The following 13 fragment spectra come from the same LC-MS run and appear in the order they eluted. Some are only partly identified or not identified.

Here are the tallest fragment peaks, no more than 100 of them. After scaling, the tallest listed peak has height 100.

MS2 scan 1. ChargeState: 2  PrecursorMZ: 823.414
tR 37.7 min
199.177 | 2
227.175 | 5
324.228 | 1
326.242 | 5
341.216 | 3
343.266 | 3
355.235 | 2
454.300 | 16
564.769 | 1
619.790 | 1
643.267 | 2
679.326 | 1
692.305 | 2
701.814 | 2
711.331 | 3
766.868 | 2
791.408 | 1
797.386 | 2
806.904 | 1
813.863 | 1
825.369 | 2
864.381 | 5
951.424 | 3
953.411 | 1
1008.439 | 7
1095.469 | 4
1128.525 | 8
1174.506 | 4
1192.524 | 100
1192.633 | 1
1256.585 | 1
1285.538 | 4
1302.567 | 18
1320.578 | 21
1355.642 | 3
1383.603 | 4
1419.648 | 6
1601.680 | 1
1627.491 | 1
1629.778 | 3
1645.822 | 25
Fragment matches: y11 at 1192.524, p at 1645.822, y12 at 1320.578, y12-H2O at 1302.567, b4 at 454.300, y11-CH4SO at 1128.525, y9 at 1008.439, y13 at 1419.648, b2 at 227.175, b3 at 326.242, y7 at 864.381, y11-H2O at 1174.506, y10 at 1095.469, y13-CH4SO at 1355.642, internal-IVQ at 341.216, y8 at 951.424, y13-NH3(2+) at 701.814, a2 at 199.177, y14(2+) at 766.868, p-CH4SO(2+) at 791.408, y12-CH4SO at 1256.585
Candidates, best first: {"LIVQPSGSGEENM[Oxidation]IR": 0.99}
Elemental formula: C68H116N20O25S
Monoisotopic mass: 1644.8141 Da

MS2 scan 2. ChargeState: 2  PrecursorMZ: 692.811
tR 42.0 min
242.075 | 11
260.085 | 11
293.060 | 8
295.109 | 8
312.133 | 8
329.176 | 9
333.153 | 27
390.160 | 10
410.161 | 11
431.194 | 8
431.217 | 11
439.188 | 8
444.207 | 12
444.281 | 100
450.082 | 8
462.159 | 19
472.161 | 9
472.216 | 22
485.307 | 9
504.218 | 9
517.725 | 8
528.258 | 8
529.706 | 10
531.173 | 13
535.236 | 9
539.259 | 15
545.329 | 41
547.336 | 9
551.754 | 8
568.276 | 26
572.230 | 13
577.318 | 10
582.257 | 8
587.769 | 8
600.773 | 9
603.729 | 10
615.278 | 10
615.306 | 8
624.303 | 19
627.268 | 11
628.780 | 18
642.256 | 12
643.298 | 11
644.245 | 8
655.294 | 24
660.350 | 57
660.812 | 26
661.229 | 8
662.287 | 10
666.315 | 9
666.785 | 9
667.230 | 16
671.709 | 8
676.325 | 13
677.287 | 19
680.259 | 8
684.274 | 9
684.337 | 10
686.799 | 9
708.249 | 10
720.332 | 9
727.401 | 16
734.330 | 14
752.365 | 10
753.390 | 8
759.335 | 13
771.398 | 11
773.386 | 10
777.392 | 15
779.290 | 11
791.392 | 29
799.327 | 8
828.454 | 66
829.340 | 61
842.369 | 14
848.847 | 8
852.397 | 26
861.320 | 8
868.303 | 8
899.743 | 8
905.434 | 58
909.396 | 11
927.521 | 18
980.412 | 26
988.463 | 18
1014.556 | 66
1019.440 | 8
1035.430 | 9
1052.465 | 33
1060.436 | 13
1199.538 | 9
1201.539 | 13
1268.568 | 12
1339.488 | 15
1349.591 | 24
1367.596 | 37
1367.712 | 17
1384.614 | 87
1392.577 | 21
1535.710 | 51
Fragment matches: y4 at 444.281, p at 1384.614, y8 at 905.434, y6 at 660.350, y5 at 545.329, y9 at 1052.465, y7 at 791.392, b3 at 333.153, p-CH4SO(2+) at 660.812, y11-H2O(2+) at 655.294, internal-NMDT at 462.159, y8-H2O(2+) at 444.207, b6-NH3 at 708.249, y7-H2O at 773.386, y10 at 1199.538, y9-NH3 at 1035.430, y9-H2O(2+) at 517.725
Candidates, best first: {"GQFM[Oxidation]NMDTPLSK": 0.99}
Elemental formula: C58H93N15O20S2
Monoisotopic mass: 1383.6163 Da

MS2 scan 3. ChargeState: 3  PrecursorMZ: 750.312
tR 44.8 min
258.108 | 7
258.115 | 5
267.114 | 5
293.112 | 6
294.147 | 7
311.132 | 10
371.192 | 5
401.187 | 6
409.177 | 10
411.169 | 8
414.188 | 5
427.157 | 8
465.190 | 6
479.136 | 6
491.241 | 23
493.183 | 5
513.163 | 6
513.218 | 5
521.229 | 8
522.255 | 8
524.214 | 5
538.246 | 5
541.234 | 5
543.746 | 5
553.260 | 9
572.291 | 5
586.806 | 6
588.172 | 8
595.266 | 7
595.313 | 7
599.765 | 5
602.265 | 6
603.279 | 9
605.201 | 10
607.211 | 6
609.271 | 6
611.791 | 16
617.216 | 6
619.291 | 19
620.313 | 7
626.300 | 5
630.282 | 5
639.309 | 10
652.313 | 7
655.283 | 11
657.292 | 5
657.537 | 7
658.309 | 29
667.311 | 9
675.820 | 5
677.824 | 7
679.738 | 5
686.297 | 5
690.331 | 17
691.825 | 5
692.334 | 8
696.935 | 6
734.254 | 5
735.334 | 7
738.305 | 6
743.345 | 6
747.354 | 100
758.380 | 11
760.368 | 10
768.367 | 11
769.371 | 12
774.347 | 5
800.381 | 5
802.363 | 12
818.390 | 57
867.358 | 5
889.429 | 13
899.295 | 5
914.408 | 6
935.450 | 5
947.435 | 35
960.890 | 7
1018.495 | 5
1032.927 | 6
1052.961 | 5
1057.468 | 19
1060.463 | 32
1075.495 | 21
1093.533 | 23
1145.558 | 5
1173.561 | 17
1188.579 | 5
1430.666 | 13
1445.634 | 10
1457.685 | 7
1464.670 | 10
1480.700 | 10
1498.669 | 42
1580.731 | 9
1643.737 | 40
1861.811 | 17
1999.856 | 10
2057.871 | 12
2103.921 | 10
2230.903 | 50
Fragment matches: y9 at 1093.533, y15 at 1861.811, y10(2+) at 611.791, y6-CH4SO at 758.380, y3 at 409.177, y17-CH4SO at 1999.856, b6 at 605.201, y11-NH3(2+) at 667.311, y10-NH3(2+) at 603.279, y13-CH4SO at 1580.731, b5-H2O at 427.157, y4 at 522.255, b6-NH3 at 588.172, y2 at 294.147, b8 at 899.295, y7 at 935.450, y8-H2O at 1018.495, y11(2+) at 675.820, b7-H2O at 734.254
Candidates, best first: {"QGSDGC[Carbamidomethyl]FM[Oxidation]QEGTLYHIDM[Oxidation]K": 0.90}
Elemental formula: C93H141N25O34S3
Monoisotopic mass: 2247.9235 Da

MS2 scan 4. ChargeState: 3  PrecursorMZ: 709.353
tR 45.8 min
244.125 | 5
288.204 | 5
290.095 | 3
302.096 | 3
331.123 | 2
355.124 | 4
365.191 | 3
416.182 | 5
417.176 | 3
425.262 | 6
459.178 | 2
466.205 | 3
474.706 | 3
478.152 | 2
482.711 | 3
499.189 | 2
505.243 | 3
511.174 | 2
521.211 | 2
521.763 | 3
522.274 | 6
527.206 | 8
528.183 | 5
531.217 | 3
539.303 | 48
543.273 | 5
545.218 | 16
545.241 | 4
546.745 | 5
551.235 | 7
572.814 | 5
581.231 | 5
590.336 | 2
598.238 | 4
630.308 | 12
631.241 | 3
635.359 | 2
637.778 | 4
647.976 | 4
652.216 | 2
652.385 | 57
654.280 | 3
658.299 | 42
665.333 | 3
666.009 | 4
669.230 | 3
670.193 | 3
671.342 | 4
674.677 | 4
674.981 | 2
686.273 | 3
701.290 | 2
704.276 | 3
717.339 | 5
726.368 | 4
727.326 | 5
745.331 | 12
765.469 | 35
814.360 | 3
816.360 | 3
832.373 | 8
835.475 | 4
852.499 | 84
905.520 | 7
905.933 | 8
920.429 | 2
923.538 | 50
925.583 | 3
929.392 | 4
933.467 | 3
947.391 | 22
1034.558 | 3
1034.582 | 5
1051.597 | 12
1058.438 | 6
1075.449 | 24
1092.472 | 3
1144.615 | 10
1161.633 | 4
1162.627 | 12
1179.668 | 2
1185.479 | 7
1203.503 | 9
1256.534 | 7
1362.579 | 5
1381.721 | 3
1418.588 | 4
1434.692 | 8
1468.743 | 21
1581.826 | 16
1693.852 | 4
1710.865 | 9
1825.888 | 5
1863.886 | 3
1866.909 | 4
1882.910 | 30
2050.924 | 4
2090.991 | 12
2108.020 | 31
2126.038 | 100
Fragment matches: p at 2126.038, y7 at 852.499, y5 at 652.385, y8 at 923.538, y4 at 539.303, b6 at 658.299, y6 at 765.469, y17 at 1882.910, b10 at 1075.449, b9 at 947.391, y13 at 1468.743, y14 at 1581.826, b5 at 545.218, b7 at 745.331, y9 at 1051.597, a6 at 630.308, y10-NH3 at 1162.627, y15 at 1710.865, b11 at 1203.503, b5-H2O at 527.206, b8 at 832.373, b12-H2O at 1256.534, y8-H2O at 905.520, b11-H2O at 1185.479, y3 at 425.262, y4-NH3 at 522.274, b10-NH3 at 1058.438, y9-NH3 at 1034.582, y16 at 1825.888, b2 at 244.125, y2 at 288.204, a7 at 717.339, b4 at 416.182, b7-H2O at 727.326, y15-NH3 at 1693.852, b12(2+) at 637.778, y10-H2O at 1161.633, b9-H2O at 929.392, y7-NH3 at 835.475, y13-NH3(2+) at 726.368, internal-GDE at 302.096, b8-H2O at 814.360, y12 at 1381.721, internal-SSD at 290.095, internal-LNH at 365.191, y10(2+) at 590.336, internal-SDQ at 331.123, y10 at 1179.668, y5-NH3 at 635.359, internal-SDQQ at 459.178
Candidates, best first: {"DKGDEISSDQQASLLNHIR": 0.75, "DKGDELSSDQQASLLNHIR": 0.20}
Leucine and isoleucine cannot be told apart here.

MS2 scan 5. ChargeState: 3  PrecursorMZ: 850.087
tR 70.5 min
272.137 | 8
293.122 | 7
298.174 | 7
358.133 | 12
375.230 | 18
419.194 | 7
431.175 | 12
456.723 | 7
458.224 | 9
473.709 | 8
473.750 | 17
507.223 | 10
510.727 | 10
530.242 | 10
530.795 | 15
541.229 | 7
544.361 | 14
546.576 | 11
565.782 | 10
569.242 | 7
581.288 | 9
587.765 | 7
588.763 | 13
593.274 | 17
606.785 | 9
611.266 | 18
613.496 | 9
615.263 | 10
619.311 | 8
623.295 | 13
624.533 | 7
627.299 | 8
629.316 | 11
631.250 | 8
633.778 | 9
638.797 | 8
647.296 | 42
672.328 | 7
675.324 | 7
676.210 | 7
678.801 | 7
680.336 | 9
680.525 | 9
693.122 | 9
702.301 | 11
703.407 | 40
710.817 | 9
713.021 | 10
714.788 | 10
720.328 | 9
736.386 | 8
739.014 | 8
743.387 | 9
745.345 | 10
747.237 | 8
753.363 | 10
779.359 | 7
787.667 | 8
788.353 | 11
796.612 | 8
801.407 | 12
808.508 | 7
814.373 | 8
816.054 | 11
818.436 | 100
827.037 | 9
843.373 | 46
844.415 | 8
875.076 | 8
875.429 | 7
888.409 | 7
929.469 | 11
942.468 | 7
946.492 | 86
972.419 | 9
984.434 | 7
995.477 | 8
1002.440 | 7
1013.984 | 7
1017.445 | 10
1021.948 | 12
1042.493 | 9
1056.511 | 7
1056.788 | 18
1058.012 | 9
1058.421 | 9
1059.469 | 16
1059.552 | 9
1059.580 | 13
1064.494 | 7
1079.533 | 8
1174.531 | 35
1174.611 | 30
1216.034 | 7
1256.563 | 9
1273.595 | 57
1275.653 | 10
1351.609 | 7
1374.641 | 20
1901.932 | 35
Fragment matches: y7 at 818.436, y8 at 946.492, b14 at 1273.595, b8 at 647.296, y6 at 703.407, y17 at 1901.932, b13 at 1174.531, y10 at 1174.611, b15 at 1374.641, y3 at 375.230, y8(2+) at 473.750, y9 at 1059.580, y7-NH3 at 801.407, internal-SDLD at 431.175, internal-QDN at 358.133, y8-NH3 at 929.469, y11-H2O(2+) at 629.316, y11 at 1275.653, internal-TDIQ at 458.224, y13-H2O(2+) at 736.386, internal-PSDLDV at 627.299, p-NH3(3+) at 844.415, y20-NH3(2+) at 1079.533, y17-H2O(2+) at 942.468
Candidates, best first: {"TAGGSVSSPSDLDVTDIQDNTLTVR": 0.90}
Elemental formula: C104H174N30O44
Monoisotopic mass: 2547.2300 Da

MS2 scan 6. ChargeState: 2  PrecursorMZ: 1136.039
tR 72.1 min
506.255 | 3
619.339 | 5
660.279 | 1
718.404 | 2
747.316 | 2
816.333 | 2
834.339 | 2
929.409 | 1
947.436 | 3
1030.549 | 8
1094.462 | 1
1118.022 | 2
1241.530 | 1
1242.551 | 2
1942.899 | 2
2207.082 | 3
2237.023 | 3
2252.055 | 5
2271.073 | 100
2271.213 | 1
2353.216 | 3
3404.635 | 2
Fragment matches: p at 2271.073, y10 at 1030.549, y6 at 619.339, b10 at 947.436, y5 at 506.255, b9 at 834.339, b9-H2O at 816.333, b8 at 747.316, y18 at 1942.899, y7 at 718.404, b11 at 1094.462, b10-H2O at 929.409, b12 at 1241.530, b7 at 660.279
Candidates, best first: {"GSALSEDSSLM[Oxidation]FPTNVIQGSSK": 0.90}
Elemental formula: C95H155N25O37S
Monoisotopic mass: 2270.0736 Da

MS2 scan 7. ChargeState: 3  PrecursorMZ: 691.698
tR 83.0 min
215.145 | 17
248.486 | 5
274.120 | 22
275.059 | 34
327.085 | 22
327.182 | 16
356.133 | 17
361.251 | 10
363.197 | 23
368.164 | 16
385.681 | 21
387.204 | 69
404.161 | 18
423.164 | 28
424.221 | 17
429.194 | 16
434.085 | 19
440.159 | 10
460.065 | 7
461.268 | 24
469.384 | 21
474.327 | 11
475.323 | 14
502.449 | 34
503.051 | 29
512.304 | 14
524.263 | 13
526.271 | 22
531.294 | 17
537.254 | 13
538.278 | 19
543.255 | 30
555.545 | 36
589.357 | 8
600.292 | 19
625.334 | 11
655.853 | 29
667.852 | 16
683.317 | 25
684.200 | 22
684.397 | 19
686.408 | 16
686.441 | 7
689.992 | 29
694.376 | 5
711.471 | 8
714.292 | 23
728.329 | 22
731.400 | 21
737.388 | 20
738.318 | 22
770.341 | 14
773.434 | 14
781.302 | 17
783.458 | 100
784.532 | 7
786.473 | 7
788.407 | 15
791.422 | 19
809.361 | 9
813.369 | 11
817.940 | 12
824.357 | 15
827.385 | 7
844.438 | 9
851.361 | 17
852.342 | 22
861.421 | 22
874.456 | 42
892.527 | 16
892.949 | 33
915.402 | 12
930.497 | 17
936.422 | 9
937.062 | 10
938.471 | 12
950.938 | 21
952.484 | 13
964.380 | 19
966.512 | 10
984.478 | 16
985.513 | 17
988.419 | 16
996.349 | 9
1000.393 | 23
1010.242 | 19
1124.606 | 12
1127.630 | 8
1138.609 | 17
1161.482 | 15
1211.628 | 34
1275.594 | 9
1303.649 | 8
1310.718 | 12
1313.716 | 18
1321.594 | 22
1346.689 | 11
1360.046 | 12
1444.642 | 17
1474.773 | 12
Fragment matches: y7 at 783.458, y11 at 1211.628, y12(2+) at 655.853, y13(2+) at 737.388, y16(2+) at 930.497, y6 at 686.408, y10 at 1124.606, y12 at 1310.718, y4 at 474.327, y3 at 361.251, b7-H2O at 844.438, y5 at 589.357
Candidates, best first: {"NVLIC[Carbamidomethyl]YVSGFHPPDITIK": 0.99}
Elemental formula: C96H149N23O26S
Monoisotopic mass: 2072.0765 Da

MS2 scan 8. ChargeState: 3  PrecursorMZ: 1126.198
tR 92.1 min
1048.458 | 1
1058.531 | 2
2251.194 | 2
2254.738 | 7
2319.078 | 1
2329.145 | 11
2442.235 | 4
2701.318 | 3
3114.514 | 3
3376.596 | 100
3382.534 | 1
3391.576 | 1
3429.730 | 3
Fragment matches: p at 3376.596, y20 at 2329.145, y21 at 2442.235, y23 at 2701.318, y27 at 3114.514, y9 at 1058.531, b20 at 2319.078, b9 at 1048.458
Candidates, best first: {"FDC[Carbamidomethyl]GPVC[Carbamidomethyl]VLPVFM[Oxidation]KPGQC[Carbamidomethyl]PIPEMIPLC[Carbamidomethyl]AK": 0.60}

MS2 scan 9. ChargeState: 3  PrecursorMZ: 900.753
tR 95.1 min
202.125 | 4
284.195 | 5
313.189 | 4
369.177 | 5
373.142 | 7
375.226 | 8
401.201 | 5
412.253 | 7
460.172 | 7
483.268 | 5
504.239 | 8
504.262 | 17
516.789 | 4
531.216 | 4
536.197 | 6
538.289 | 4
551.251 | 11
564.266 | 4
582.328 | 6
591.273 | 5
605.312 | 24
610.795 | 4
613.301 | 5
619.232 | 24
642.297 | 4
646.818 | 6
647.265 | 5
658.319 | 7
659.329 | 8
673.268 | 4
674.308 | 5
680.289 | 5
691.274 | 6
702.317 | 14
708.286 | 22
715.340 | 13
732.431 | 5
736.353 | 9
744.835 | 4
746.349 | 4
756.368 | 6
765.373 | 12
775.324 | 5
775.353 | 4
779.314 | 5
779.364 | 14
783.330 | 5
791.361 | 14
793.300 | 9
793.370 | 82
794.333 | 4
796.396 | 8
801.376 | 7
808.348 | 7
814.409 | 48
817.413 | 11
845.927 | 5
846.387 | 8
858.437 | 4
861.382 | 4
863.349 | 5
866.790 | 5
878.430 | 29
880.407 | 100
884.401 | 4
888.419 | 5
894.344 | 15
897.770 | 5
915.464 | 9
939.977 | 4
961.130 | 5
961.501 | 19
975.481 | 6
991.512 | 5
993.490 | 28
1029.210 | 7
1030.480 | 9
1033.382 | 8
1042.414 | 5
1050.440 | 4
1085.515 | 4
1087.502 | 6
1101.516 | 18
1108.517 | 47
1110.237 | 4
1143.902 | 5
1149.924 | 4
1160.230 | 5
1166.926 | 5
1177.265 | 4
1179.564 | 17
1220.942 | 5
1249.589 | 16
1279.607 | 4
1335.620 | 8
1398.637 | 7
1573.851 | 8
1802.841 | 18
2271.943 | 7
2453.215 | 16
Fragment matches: y8 at 880.407, y7 at 793.370, b8 at 814.409, y10 at 1108.517, y9 at 993.490, y5 at 605.312, b18-H2O at 1802.841, b11 at 1101.516, y11 at 1179.564, y4 at 504.262, y15-H2O(2+) at 791.361, b7 at 715.340, b10 at 1030.480, y6 at 736.353, b9 at 915.464, b13 at 1335.620, b8-H2O at 796.396, y3 at 375.226, b6 at 658.319, y22-NH3 at 2271.943, b4 at 412.253, y9-H2O at 975.481, b3 at 284.195, y13-H2O(2+) at 674.308, y7-H2O at 775.353, y17-H2O(2+) at 884.401
Candidates, best first: {"GILQDMGVTDAFSDAADLSGMTEEVK": 0.99}
Elemental formula: C113H182N28O44S2
Monoisotopic mass: 2699.2306 Da

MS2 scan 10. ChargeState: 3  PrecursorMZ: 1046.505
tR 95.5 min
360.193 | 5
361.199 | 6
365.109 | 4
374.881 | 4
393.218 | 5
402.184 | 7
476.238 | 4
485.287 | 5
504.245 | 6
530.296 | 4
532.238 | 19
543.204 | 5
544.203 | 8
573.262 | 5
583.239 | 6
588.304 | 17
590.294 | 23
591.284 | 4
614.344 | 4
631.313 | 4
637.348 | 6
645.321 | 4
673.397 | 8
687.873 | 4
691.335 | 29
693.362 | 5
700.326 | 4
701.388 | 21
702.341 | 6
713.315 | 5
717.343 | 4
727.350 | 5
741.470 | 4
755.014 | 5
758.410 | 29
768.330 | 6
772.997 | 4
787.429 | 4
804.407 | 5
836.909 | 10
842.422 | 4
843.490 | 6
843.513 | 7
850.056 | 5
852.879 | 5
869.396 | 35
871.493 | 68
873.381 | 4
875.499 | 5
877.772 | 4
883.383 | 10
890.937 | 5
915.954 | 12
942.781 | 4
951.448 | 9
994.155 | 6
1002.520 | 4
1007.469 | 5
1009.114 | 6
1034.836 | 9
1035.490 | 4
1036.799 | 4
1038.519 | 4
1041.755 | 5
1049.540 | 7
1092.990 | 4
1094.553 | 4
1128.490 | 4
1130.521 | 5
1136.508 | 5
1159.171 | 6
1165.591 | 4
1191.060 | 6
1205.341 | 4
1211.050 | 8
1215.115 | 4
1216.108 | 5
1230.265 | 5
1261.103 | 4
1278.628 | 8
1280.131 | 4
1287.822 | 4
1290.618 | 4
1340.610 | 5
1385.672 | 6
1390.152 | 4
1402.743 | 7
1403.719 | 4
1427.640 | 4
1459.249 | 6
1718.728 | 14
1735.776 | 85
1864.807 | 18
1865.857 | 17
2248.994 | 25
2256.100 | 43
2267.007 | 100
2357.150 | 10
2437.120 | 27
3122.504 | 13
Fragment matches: y20 at 2267.007, y15 at 1735.776, b8 at 871.493, b7 at 758.410, y6 at 691.335, y22 at 2437.120, y20-H2O at 2248.994, y5 at 590.294, b6 at 701.388, y9-NH3(2+) at 532.238, y16 at 1864.807, b5 at 588.304, y15-NH3 at 1718.728, y8 at 951.448, a6 at 673.397, b3 at 360.193, internal-PENSD at 543.204, y5-NH3 at 573.262
Candidates, best first: {"M[Oxidation]VILDIGLPTGFEPENSDLEM[Oxidation]LTNSVDR": 0.90}
Elemental formula: C134H217N33O49S2
Monoisotopic mass: 3136.4944 Da

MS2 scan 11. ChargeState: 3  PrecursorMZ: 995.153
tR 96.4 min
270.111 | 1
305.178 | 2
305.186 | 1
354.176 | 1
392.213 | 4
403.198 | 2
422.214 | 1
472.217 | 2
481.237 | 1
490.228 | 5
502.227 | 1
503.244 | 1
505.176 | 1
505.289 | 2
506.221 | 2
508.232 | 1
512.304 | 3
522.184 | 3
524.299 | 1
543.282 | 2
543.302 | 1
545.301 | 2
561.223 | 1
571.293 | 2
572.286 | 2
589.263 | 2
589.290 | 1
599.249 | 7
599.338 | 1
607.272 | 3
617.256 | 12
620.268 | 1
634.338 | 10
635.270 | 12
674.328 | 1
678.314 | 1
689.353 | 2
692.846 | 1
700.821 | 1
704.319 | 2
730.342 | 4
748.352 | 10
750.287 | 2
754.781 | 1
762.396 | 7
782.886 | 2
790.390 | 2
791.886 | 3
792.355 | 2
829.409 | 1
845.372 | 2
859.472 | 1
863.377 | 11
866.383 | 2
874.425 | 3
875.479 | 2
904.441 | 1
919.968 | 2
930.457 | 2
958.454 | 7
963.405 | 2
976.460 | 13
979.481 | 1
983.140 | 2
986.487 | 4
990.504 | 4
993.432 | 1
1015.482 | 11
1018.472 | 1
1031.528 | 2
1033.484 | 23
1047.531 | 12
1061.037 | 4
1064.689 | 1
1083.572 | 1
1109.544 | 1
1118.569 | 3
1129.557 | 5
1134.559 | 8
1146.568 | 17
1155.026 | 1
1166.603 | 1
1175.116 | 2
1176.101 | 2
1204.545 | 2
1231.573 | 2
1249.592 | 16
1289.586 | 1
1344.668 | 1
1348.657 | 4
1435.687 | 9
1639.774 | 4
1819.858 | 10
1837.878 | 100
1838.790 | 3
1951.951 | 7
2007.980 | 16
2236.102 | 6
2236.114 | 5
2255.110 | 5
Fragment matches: y18 at 1837.878, b10 at 1033.484, b11 at 1146.568, y20 at 2007.980, y12 at 1249.592, b9 at 976.460, y10 at 1047.531, b6-H2O at 617.256, b6 at 635.270, b8 at 863.377, b10-H2O at 1015.482, b7 at 748.352, y6 at 634.338, y18-H2O at 1819.858, y14 at 1435.687, y11 at 1134.559, b9-H2O at 958.454, y7 at 762.396, y22 at 2236.102, internal-PTGFS at 490.228, y9 at 990.504, b7-H2O at 730.342, y4 at 392.213, y21(2+) at 1061.037, y13 at 1348.657, y16 at 1639.774, y15(2+) at 791.886, b5 at 522.184, a6 at 607.272, a11 at 1118.569, b8-H2O at 845.372, y12-H2O at 1231.573, y8 at 875.479, y3 at 305.178, internal-PTGF at 403.198, y22-H2O(2+) at 1109.544, b13 at 1344.668
Candidates, best first: {"DATM[Oxidation]SILDIGIPTGFSVDSGDLQELSTGK": 0.99}
Elemental formula: C127H207N31O49S
Monoisotopic mass: 2982.4380 Da

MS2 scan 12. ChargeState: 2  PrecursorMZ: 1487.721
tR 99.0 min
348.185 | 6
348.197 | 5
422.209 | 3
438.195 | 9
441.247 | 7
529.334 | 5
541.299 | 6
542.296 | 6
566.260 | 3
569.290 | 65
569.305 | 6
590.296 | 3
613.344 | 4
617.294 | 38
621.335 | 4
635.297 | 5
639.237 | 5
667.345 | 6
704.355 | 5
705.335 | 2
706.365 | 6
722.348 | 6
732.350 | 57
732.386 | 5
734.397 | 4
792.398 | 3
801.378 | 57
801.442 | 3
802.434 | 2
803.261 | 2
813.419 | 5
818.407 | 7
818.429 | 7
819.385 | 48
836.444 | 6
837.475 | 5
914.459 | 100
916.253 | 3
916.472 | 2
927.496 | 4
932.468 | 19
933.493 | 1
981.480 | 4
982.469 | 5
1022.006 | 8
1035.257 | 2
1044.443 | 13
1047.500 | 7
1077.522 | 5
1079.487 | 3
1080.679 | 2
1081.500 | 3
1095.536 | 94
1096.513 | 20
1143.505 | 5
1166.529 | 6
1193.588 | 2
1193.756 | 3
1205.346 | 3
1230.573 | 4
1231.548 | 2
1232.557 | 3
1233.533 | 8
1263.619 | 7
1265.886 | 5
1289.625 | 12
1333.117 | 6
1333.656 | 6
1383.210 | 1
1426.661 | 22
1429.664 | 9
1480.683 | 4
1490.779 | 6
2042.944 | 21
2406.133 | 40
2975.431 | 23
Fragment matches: b9-H2O at 914.459, b10 at 1095.536, b6 at 569.290, b7 at 732.350, b8-H2O at 801.378, b8 at 819.385, y22 at 2406.133, y13 at 1426.661, y19 at 2042.944, b9 at 932.468, y9 at 1044.443, b5-H2O at 438.195, b12 at 1263.619, y4 at 348.185, a6 at 541.299, y10 at 1143.505, a7 at 704.355, b10-H2O at 1077.522
Candidates, best first: {"[Gln->pyro-Glu]-QTVSGIYSIYPAGDIPVSVYC[Carbamidomethyl]EMISGGK": 0.90}
Elemental formula: C133H204N30O43S2
Monoisotopic mass: 2973.4140 Da

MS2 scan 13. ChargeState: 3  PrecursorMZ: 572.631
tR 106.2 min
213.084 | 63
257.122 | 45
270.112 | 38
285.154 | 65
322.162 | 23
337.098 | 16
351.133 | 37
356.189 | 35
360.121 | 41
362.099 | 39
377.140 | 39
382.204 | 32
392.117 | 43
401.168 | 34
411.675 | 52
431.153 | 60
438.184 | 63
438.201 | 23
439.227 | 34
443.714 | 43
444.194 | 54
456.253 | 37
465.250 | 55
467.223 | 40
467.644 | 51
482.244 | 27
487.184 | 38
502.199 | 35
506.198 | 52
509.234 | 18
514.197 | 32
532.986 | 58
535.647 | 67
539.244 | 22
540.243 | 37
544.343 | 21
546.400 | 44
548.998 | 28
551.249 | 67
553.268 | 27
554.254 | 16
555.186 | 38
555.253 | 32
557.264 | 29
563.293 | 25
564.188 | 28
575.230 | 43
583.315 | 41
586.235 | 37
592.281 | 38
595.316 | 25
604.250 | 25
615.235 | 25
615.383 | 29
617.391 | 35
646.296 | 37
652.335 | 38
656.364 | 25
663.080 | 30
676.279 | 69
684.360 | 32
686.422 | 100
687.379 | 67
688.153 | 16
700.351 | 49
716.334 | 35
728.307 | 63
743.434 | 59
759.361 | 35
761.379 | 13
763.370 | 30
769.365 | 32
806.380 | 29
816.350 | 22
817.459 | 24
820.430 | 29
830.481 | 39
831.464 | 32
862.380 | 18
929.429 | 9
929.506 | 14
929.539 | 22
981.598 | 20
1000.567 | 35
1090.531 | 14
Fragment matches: y7 at 686.422, y8 at 743.434, y9 at 830.481, b7-CH4SO at 652.335, b7 at 716.334, y11 at 1000.567, b8-H2O at 769.365, y6 at 615.383, y10 at 929.539, y5 at 544.343
Candidates, best first: {"ITAPDM[Oxidation]AAVSGAANVAIK": 0.90}
Elemental formula: C73H126N20O25S
Monoisotopic mass: 1714.8924 Da

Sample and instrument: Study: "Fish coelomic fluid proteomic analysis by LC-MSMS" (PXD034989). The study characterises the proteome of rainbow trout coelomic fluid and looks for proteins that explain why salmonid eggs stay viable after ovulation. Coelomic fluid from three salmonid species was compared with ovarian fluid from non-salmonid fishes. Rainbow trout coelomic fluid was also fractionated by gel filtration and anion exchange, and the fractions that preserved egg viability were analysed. Peptides were generated by digestion with trypsin. Mass spectrometer used: timsTOF Pro.